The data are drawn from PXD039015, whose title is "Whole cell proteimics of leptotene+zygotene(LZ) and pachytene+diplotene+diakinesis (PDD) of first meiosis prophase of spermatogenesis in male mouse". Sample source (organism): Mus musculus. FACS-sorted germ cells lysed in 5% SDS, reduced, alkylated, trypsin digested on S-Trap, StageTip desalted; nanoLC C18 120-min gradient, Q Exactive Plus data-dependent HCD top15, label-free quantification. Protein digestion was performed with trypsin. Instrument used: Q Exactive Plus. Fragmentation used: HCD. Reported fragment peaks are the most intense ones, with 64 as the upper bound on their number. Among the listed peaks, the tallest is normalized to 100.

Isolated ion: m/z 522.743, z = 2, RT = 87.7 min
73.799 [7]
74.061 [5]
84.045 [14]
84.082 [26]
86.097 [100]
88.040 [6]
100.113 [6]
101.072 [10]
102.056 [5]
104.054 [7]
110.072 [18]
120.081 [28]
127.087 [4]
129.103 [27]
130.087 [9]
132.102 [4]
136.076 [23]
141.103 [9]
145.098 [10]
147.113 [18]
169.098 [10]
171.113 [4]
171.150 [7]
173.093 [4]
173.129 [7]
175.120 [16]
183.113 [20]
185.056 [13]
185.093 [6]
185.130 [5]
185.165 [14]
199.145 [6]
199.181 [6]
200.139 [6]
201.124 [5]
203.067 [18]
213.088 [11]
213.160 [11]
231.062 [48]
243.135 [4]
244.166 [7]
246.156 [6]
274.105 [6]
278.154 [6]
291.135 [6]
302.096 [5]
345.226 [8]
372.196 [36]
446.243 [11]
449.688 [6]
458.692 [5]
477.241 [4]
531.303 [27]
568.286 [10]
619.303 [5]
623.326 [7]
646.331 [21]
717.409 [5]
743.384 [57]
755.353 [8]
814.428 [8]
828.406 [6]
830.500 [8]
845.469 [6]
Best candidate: DDAPDWVAR
Probability: 99%
Calculated monoisotopic mass: 1043.4672 Da | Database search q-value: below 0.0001 | From protein: Amidophosphoribosyltransferase (Ppat, Q8CIH9) | Protein positions: 164-172 | Taxon: Mus musculus | Measured neutral mass: 1043.471 Da | Order not fixed by the main ion series: none
Interpreted peaks:
* 88.040 = a1
* 175.120 = y1
* 203.067 = a2
* 231.062 = b2
* 246.156 = y2
* 274.105 = a3
* 302.096 = b3
* 345.226 = y3
* 372.196 = y6(2+)
* 531.303 = y4
* 646.331 = y5
* 743.384 = y6
* 814.428 = y7